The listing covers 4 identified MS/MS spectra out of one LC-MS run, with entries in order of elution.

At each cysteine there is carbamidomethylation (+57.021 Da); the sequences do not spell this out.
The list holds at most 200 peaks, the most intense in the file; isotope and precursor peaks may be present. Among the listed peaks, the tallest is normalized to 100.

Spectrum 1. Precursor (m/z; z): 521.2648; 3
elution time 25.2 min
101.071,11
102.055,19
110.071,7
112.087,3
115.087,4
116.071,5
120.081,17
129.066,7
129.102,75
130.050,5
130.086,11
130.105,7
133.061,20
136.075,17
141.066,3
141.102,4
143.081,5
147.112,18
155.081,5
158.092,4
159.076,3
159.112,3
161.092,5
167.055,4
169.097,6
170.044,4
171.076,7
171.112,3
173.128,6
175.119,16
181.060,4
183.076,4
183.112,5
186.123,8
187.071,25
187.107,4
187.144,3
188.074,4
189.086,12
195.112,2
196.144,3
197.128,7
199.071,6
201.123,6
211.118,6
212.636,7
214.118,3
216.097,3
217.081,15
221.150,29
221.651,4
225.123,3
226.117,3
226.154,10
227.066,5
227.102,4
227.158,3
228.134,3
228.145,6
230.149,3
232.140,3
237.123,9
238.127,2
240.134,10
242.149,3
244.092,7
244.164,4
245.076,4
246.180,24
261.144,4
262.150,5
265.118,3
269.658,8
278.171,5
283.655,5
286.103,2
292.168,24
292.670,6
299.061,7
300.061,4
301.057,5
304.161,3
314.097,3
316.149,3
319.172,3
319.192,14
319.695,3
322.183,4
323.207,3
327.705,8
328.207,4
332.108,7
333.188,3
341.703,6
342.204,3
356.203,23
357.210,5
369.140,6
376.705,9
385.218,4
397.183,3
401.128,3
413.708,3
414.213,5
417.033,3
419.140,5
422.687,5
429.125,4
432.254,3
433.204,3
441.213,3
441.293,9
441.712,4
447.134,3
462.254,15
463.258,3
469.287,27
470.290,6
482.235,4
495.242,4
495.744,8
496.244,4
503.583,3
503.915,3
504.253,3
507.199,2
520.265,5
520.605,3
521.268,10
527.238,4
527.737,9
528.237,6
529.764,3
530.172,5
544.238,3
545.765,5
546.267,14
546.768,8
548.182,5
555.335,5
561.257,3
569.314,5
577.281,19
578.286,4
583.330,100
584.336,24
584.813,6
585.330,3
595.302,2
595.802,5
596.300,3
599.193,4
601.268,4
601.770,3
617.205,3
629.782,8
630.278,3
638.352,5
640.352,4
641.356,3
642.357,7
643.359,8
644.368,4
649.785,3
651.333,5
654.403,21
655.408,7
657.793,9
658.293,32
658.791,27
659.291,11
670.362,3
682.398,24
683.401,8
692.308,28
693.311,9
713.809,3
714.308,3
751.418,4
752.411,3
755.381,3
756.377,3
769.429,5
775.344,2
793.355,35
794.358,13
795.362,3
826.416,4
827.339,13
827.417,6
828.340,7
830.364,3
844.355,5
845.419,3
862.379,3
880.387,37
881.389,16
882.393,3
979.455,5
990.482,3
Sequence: ARQINVSTDDSEVK
Confidence: 0.99
PTMs: none
Chemical formula: C63H108N20O26
Error: -1.1 ppm
Observed mass: 1560.773 Da
Stretches of unproven order: A1-R2, S11-E12
Annotated peaks: 147.112 y1; 246.180 y2; 462.254 y4; 577.281 y5; 692.308 y6; 793.355 y7; 397.183 y7^2; 880.387 y8; 979.455 y9; 228.145 b2; 356.203 b3; 469.287 b4; 583.330 b5; 292.168 b5^2; 682.398 b6; 341.703 b6^2; 769.429 b7; 385.218 b7^2; 129.102 y1-H2O; 130.086 y1-NH3; 357.210 y3-H2O; 775.344 y7-H2O; 862.379 y8-H2O; 211.118 b2-NH3; 283.655 b5-NH3^2; 333.188 b6-NH3^2; 751.418 b7-H2O; 376.705 b7-NH3^2; 441.293 a4; 555.335 a5; 654.403 a6; 314.097 int(TDD-H2O); 316.149 int(SEV); 332.108 int(TDD); 419.140 int(STDD); 447.134 int(DDSE); 101.071 imm(Q); 102.055 imm(E); 112.087 imm(R-NH3); 130.105 y1-H2O+i; 292.670 b5^2+i; 342.204 b6^2+i; 463.258 y4+i; 470.290 b4+i; 578.286 y5+i; 584.336 b5+i; 655.408 a6+i; 683.401 b6+i; 693.311 y6+i; 794.358 y7+i; 795.362 y7+2i; 881.389 y8+i; 882.393 y8+2i

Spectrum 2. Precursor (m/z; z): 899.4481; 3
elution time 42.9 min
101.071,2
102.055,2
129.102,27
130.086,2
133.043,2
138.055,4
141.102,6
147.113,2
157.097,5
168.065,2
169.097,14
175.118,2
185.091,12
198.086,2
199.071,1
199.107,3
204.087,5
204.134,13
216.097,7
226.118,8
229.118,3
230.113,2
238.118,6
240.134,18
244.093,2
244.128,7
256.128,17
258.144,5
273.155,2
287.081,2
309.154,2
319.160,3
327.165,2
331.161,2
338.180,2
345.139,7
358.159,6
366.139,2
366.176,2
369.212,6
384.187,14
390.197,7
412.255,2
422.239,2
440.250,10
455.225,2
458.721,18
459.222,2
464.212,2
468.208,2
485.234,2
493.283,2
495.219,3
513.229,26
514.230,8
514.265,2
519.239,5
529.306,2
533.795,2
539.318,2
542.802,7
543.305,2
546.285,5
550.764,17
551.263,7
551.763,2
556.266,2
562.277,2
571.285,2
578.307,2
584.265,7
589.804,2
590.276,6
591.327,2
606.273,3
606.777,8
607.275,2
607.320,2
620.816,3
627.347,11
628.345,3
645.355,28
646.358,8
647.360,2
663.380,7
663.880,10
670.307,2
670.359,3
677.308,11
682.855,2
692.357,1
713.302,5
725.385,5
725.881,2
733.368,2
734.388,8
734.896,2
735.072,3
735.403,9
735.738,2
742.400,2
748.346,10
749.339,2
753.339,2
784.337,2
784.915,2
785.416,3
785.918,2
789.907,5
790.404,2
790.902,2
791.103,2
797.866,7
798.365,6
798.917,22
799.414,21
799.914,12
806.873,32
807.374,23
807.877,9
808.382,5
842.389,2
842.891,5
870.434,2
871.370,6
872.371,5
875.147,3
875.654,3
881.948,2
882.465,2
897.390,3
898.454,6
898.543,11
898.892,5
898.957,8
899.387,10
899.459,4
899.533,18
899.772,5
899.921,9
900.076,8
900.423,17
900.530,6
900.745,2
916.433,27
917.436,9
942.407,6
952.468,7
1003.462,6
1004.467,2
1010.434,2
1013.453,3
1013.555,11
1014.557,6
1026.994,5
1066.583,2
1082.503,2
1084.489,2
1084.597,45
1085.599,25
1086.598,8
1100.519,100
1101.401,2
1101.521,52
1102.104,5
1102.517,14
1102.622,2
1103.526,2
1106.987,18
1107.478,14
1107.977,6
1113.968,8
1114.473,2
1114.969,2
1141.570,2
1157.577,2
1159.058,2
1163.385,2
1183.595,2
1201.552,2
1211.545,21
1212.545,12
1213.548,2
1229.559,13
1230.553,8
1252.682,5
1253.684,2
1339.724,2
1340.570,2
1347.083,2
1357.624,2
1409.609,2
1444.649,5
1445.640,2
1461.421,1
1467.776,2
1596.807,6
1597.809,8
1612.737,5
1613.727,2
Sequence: DKSSKVPSALAPASQEPSPAASAEADGK
Confidence: 0.99
PTMs: none
Chemical formula: C113H186N32O44
Error: -2.8 ppm
Observed mass: 2695.322 Da
Stretches of unproven order: D1-K2, S4-K5, S8-L10, P19-A20
Annotated peaks: 147.113 y1; 204.134 y2; 319.160 y3; 390.197 y4; 519.239 y5; 590.276 y6; 677.308 y7; 748.346 y8; 916.433 y10; 458.721 y10^2; 1003.462 y11; 1100.519 y12; 550.764 y12^2; 1229.559 y13; 1357.624 y14; 1444.649 y15; 1612.737 y17; 806.873 y17^2; 842.389 y18^2; 1183.595 y25^2; 244.128 b2; 331.161 b3; 546.285 b5; 645.355 b6; 742.400 b7; 1013.555 b10; 1084.597 b11; 542.802 b11^2; 591.327 b12^2; 1252.682 b13; 1339.724 b14; 670.359 b14^2; 1467.776 b15; 734.388 b15^2; 1596.807 b16; 798.917 b16^2; 129.102 y1-H2O; 130.086 y1-NH3; 1082.503 y12-H2O; 1211.545 y13-H2O; 606.273 y13-H2O^2; 606.777 y13-NH3^2; 670.307 y14-H2O^2; 749.339 y16-H2O^2; 797.866 y17-H2O^2; 226.118 b2-H2O; 627.347 b6-H2O; 725.385 b7-NH3; 882.465 b9-H2O; 1066.583 b11-H2O; 533.795 b11-H2O^2; 789.907 b16-H2O^2; 881.948 b18-H2O^2; 141.102 int(AP-CO); 157.097 int(PS-CO); 169.097 int(AP); 185.091 int(PS); 198.086 int(SQ-H2O); 216.097 int(SQ); 230.113 int(AAS); 238.118 int(PSA-H2O); 240.134 int(APA); 244.093 int(ADG); 256.128 int(PSA); 327.165 int(APAS); 345.139 int(SQE); 369.212 int(PSAL); 384.187 int(PASQ); 412.255 int(SKVP); 440.250 int(PSALA); 513.229 int(PASQE); 101.071 imm(Q); 102.055 imm(E); 459.222 y10^2+i; 514.230 int(PASQE)+i; 543.305 b11^2+i; 551.263 y12^2+i; 551.763 y12^2+2i; 607.275 y13-NH3^2+i; 628.345 b6-H2O+i; 646.358 b6+i; 647.360 b6+2i; 734.896 b15^2+i; 790.404 b16-H2O^2+i; 790.902 b16-H2O^2+2i; 798.365 y17-H2O^2+i; 799.414 b16^2+i; 799.914 b16^2+2i; 807.374 y17^2+i; 807.877 y17^2+2i; 808.382 y17^2+3i; 917.436 y10+i; 1004.467 y11+i; 1014.557 b10+i; 1085.599 b11+i; 1086.598 b11+2i; 1101.521 y12+i; 1102.517 y12+2i; 1103.526 y12+3i; 1212.545 y13-H2O+i; 1213.548 y13-H2O+2i; 1230.553 y13+i; 1253.684 b13+i; 1445.640 y15+i; 1597.809 b16+i; 1613.727 y17+i

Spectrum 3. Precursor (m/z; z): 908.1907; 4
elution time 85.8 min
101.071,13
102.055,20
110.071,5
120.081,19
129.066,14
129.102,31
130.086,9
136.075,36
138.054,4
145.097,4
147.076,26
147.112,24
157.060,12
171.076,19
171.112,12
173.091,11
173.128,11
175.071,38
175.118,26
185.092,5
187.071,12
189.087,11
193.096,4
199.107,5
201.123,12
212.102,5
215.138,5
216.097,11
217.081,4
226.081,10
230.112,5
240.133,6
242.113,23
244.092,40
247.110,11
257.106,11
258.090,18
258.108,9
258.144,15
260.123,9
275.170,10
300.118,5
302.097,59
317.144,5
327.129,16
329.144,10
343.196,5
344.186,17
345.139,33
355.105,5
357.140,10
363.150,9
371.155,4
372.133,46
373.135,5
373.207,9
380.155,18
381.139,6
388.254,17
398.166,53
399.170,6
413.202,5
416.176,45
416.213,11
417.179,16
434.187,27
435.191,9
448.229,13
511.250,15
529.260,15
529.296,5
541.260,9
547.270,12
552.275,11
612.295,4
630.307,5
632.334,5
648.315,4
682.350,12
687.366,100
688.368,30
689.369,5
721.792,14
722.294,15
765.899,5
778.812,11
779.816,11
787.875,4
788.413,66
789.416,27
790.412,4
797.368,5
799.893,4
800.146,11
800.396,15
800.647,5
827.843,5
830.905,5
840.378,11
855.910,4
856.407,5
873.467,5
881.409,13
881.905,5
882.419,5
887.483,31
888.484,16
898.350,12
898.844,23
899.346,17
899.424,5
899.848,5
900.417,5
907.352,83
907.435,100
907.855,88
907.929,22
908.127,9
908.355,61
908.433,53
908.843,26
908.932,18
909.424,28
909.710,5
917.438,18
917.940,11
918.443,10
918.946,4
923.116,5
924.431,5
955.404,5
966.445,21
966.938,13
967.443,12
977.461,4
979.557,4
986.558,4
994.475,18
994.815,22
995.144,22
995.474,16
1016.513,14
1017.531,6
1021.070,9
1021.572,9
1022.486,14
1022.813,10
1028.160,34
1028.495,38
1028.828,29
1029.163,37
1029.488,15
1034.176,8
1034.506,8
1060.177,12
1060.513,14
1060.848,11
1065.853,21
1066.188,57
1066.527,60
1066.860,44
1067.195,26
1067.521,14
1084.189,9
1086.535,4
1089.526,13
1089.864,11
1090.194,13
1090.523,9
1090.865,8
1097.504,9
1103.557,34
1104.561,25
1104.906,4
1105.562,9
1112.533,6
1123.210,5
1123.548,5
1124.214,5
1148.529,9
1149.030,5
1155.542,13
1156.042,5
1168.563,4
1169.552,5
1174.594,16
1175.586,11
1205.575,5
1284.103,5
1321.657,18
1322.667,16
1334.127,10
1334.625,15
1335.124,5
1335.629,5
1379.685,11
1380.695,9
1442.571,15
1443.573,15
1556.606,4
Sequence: SSSTALTTNVTEQTEKDGDKDVFASEVTPSDLQK picked at isotope +1
Confidence: 0.90
PTMs: none
Chemical formula: C151H246N40O63
Observed mass: 3628.734 Da (M+1 peak)
Stretches of unproven order: T8-V10, T11-V22, P29-D31
Annotated peaks: 147.112 y1; 275.170 y2; 388.254 y3; 687.366 y6; 344.186 y6^2; 788.413 y7; 887.483 y8; 1016.513 y9; 1103.557 y10; 552.275 y10^2; 1174.594 y11; 1321.657 y12; 1334.127 y24^2; 994.475 y27^3; 1028.160 y28^3; 1065.853 y29^3; 1089.526 y30^3; 1123.210 y31^3; 175.071 b2; 363.150 b4; 434.187 b5; 547.270 b6; 648.315 b7; 129.102 y1-H2O; 130.086 y1-NH3; 258.144 y2-NH3; 1086.535 y10-NH3; 157.060 b2-H2O; 244.092 b3-H2O; 345.139 b4-H2O; 416.176 b5-H2O; 529.260 b6-H2O; 630.307 b7-H2O; 830.905 b16-H2O^2; 147.076 a2; 145.097 int(TA-CO); 171.076 int(ST-H2O); 171.112 int(TP-CO); 173.091 int(TA); 173.128 int(VT-CO); 185.092 int(PS); 189.087 int(ST); 199.107 int(TP); 201.123 int(VT); 212.102 int(QT-H2O); 215.138 int(LT); 216.097 int(TN); 217.081 int(SE); 230.112 int(QT); 242.113 int(STA-H2O); 258.108 int(EQ); 260.123 int(STA); 300.118 int(PSD); 317.144 int(TTN); 343.196 int(KDV); 373.207 int(STAL); 413.202 int(PSDL); 416.213 int(TTNV); 541.260 int(PSDLQ); 101.071 imm(Q); 102.055 imm(E); 120.081 imm(F); 417.179 b5-H2O+i; 435.191 b5+i; 688.368 y6+i; 689.369 y6+2i; 789.416 y7+i; 790.412 y7+2i; 888.484 y8+i; 994.815 y27^3+i; 995.144 y27^3+2i; 995.474 y27^3+3i; 1028.495 y28^3+i; 1028.828 y28^3+2i; 1029.163 y28^3+3i; 1066.188 y29^3+i; 1066.527 y29^3+2i; 1066.860 y29^3+3i; 1089.864 y30^3+i; 1090.194 y30^3+2i; 1090.523 y30^3+3i; 1104.561 y10+i; 1105.562 y10+2i; 1123.548 y31^3+i; 1322.667 y12+i; 1334.625 y24^2+i; 1335.124 y24^2+2i; 1335.629 y24^2+3i

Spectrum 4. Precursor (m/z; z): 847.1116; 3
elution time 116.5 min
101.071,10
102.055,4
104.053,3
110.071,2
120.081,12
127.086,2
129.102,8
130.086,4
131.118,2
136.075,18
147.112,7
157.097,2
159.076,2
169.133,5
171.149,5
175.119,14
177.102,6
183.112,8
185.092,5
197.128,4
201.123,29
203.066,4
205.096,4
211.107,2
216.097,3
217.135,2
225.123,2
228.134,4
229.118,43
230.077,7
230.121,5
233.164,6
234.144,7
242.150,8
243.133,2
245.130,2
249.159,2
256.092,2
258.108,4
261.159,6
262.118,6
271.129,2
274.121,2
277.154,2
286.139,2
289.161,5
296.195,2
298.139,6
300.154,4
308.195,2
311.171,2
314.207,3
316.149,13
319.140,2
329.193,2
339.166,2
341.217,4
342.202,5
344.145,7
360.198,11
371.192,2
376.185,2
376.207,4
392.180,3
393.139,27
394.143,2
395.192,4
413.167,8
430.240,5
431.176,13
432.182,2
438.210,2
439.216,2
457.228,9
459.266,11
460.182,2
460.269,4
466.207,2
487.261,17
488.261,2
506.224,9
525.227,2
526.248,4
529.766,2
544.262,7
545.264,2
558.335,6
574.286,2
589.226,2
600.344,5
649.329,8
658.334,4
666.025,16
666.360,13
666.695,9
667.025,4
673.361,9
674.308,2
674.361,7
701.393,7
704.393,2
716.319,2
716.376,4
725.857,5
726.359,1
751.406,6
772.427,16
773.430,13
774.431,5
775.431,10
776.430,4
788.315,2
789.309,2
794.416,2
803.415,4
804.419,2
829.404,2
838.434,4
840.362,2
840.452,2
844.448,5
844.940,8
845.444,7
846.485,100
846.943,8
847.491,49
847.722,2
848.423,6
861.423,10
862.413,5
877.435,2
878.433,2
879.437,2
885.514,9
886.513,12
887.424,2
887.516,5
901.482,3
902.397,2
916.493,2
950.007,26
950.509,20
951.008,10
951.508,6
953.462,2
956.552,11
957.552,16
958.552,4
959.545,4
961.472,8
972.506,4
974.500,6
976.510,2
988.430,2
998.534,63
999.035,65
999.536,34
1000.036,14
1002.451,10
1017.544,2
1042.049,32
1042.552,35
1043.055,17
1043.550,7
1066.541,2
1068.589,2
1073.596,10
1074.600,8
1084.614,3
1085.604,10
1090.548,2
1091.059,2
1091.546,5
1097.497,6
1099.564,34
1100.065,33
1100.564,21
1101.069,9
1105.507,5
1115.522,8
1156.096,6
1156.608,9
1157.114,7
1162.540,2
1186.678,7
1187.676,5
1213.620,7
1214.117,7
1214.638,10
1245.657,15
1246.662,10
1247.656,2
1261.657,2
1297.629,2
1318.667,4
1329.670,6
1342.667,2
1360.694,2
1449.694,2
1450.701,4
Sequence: LDIDSPPITARN(deam)TGIICTIGPASR
Confidence: 0.99
PTMs: deamidation on N12
Chemical formula: C108H183N31O37S
Error: +0.7 ppm
Observed mass: 2538.313 Da
Stretches of unproven order: A10-R11, T13-I15, P21-S23
Annotated peaks: 175.119 y1; 430.240 y4; 487.261 y5; 600.344 y6; 701.393 y7; 861.423 y8; 974.500 y9; 1245.657 y12; 1360.694 y13; 794.416 y15^2; 844.940 y16^2; 901.482 y17^2; 950.007 y18^2; 998.534 y19^2; 1042.049 y20^2; 1099.564 y21^2; 1156.096 y22^2; 1213.620 y23^2; 229.118 b2; 342.202 b3; 457.228 b4; 544.262 b5; 1342.667 y13-H2O; 1090.548 y21-H2O^2; 211.107 b2-H2O; 439.216 b4-H2O; 526.248 b5-H2O; 201.123 a2; 314.207 a3; 157.097 int(SP-CO); 159.076 int(TG); 185.092 int(SP); 203.066 int(DS); 274.121 int(IC); 298.139 int(IDS-H2O); 308.195 int(PPI); 316.149 int(IDS); 329.193 int(TAR); 344.145 int(DID); 431.176 int(DIDS); 230.121 b2+i; 432.182 int(DIDS)+i; 488.261 y5+i; 545.264 b5+i; 845.444 y16^2+i; 950.509 y18^2+i; 951.008 y18^2+2i; 951.508 y18^2+3i; 999.035 y19^2+i; 999.536 y19^2+2i; 1000.036 y19^2+3i; 1042.552 y20^2+i; 1043.055 y20^2+2i; 1043.550 y20^2+3i; 1100.065 y21^2+i; 1100.564 y21^2+2i; 1101.069 y21^2+3i; 1214.117 y23^2+i; 1246.662 y12+i; 1247.656 y12+2i

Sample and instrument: This sample is of Homo sapiens origin. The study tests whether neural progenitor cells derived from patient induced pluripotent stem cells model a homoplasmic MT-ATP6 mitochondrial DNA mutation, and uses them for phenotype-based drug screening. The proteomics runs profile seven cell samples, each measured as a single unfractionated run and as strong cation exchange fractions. Protease for the digest: trypsin. The method of fragmentation was HCD.